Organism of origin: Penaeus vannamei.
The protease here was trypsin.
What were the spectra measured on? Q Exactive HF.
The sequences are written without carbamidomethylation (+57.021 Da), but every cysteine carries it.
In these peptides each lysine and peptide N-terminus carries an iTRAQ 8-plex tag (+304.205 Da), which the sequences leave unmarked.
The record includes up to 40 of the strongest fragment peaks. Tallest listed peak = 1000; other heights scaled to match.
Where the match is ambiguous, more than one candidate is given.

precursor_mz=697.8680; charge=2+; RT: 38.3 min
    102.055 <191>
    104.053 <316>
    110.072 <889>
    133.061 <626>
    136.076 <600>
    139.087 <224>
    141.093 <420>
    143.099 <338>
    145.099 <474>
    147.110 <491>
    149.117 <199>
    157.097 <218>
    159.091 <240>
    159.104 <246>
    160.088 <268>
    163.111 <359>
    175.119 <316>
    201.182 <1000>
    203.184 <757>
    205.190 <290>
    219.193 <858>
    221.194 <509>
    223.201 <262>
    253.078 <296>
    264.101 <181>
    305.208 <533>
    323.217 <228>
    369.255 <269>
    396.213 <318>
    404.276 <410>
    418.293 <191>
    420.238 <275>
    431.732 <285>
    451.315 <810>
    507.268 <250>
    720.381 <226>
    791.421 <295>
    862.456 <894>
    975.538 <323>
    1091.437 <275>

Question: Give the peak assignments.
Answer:
immonium E: 102.055
immonium M: 104.053
y1: 133.061
y2: 264.101
b4: 720.381
b5: 791.421
b6: 862.456
b7: 975.538

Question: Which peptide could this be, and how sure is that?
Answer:
- SQAEAAIVGMN (very strong, 99%)